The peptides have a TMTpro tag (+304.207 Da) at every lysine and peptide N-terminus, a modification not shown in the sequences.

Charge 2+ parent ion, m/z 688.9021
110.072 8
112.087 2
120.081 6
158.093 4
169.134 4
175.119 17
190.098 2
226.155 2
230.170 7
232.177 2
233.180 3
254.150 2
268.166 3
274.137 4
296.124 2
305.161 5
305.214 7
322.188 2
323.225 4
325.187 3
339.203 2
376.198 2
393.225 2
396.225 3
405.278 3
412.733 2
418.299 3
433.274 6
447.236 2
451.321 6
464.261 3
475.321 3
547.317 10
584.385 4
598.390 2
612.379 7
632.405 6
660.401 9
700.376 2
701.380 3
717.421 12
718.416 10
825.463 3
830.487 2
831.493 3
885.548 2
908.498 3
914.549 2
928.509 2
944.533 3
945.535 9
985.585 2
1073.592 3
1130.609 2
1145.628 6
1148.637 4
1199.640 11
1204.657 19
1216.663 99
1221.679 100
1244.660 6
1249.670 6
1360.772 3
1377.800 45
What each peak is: R-NH3 immonium at 112.087 | F immonium at 120.081 | y1-NH3 at 158.093 | y1 at 175.119 | y2-NH3 at 305.161 | tag ion at 305.214 | y2 at 322.188 | y3-NH3 at 376.198 | y3 at 393.225 | a1 at 405.278 | b1 at 433.274 | y4-NH3 at 447.236 | y4 at 464.261 | b2 at 547.317 | a3 at 632.405 | b3 at 660.401 | y7-NH3 at 700.376 | b4 at 717.421 | y8 at 830.487 | y9 at 944.533
Ranked matches:
  QNIGPVAAFR | 0.99
PTMs: only the fixed ones; Monoisotopic mass: 1375.7897 Da; Precursor mass error: -0.0 ppm; Bonds covered: 8 of 9; Organism: Homo sapiens; Measured neutral mass: 1375.790 Da

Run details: The sample was taken from Homo sapiens. Protein digestion was performed with trypsin. Instrument | Q Exactive HF-X. Where isotope peaks gave a fragment's charge, it was converted to its singly charged m/z.